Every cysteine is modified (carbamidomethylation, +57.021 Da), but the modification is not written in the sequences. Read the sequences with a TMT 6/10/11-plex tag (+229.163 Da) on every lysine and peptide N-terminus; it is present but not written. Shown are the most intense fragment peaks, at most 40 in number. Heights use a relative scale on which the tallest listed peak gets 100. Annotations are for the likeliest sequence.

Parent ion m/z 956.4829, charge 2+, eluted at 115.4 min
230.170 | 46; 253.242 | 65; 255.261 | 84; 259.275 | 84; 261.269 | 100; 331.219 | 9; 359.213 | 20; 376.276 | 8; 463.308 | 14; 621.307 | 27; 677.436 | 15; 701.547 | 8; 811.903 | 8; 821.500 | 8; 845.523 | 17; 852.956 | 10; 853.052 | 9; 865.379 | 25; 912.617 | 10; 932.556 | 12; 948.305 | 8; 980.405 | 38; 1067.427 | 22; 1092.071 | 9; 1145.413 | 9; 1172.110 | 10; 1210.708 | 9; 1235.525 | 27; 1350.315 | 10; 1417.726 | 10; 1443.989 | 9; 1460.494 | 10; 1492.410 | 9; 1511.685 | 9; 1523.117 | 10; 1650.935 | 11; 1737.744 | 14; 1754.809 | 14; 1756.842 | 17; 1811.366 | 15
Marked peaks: y1 +K (376.276) | y2 +S (463.308) | y4 +TI (677.436) | y6 +PA (845.523) | y7 +S (932.556) | b1 +E (359.213) | b3 +FD (621.307) | b5 +ED (865.379) | b6 +D (980.405) | b7 +S (1067.427) | b9 +PA (1235.525) | a1 (331.219) | tag ion (230.170)
Likeliest peptide: EFDEDDSPATISK (near certain)
Monoisotopic mass: 1910.9515 Da
Bonds covered: 8 of 12
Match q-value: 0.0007
Measured neutral mass: 1910.951 Da
Order not shown by the fragments: F2-D3, E4-D5, P8-A9, T10-I11

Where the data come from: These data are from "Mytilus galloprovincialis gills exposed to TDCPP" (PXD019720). Organism(s): Mytilus galloprovincialis. The sample: run type: fraction series; material: gills; mixed conditions: control, solvent control (acetone) and TDCPP 10 µg/L at 7 and 28 days; extract: high pH reversed-phase peptide fraction; fraction: fraction 1. Peptides were produced with trypsin as the protease. Recorded on LTQ Orbitrap Elite.